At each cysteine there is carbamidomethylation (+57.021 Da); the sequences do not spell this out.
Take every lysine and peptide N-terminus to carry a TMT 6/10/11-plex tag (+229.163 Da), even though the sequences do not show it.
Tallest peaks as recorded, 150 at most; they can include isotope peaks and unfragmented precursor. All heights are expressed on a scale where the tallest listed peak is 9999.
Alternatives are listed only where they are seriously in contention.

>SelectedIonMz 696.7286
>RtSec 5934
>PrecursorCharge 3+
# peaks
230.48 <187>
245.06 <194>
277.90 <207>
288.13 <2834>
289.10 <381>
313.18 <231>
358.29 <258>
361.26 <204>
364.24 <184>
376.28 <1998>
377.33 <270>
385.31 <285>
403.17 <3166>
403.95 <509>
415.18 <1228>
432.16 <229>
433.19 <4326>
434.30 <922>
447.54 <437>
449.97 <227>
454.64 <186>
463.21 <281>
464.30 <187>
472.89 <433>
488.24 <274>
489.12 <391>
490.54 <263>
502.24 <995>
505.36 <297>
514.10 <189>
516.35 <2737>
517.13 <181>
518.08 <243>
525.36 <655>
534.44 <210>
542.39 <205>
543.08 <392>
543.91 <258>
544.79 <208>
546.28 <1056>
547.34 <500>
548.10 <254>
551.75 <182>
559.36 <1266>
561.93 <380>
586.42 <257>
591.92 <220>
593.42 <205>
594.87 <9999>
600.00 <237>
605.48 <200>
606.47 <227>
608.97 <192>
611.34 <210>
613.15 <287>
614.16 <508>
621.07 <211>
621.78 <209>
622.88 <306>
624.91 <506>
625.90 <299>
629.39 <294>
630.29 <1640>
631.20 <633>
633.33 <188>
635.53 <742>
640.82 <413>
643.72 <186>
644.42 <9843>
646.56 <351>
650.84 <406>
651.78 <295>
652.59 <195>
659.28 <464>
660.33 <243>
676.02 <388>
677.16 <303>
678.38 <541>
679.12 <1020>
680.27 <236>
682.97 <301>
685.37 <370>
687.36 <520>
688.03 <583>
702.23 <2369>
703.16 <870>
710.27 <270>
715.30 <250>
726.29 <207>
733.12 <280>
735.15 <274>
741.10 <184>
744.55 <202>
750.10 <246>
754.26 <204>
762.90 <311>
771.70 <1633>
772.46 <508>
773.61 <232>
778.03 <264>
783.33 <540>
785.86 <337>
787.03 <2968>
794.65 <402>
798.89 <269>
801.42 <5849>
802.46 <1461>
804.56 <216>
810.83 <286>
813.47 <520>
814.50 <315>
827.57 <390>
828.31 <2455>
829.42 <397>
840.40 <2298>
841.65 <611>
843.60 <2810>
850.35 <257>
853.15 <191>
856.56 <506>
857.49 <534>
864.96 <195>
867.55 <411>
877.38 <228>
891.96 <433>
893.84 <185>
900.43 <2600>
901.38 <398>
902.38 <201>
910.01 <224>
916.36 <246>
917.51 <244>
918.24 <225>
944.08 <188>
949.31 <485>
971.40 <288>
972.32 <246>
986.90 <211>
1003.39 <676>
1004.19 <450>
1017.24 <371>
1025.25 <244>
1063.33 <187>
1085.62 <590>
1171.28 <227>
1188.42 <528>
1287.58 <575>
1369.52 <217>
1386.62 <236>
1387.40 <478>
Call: ITGEPLYNAVVWLDLR (probable); alternatively LTGEPLYNAVVWLDLR (outside chance)
These differ only by I and L, which have the same mass.
Mods: only the fixed ones
Elemental formula: C95[13C]4H155N22[15N]O26
Precursor error: +1.0 ppm
Intensity explained: 52%
Backbone bonds with an ion: 10 of 15
Precursor neutral mass: 2087.164 Da
Order not fixed by the main ion series: I1-E4, P5-L6, L15-R16
Ion assignments for the leading candidate: 288.13 [y2]; 403.17 [y3]; 502.24 [b7 2+]; 516.35 [y4]; 559.36 [b8 2+]; 594.87 [b9 2+]; 630.29 [b4]; 631.20 [b4 iso1]; 644.42 [b10 2+]; 702.23 [y5]; 703.16 [y5 iso1]; 787.03 [b12 2+]; 801.42 [y6]; 802.46 [y6 iso1]; 840.40 [b6]; 843.60 [b13 2+]; 900.43 [y7]; 901.38 [y7 iso1]; 1085.62 [y9]; 1287.58 [b10]; 1386.62 [b11]

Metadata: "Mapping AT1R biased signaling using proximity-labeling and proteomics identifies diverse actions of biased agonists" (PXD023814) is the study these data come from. This sample is of Homo sapiens origin. Sample details: material: cells (streptavidin-enriched proximity-labeled proteins); genotype: doxycycline-inducible AT1R-APEX overexpression; extract: biotin-streptavidin enrichment; method: TMT multiplexed labeling, Orbitrap. The sample was digested using trypsin. The method of fragmentation was CID. MS2 resolution: low (0.5 m/z tolerance).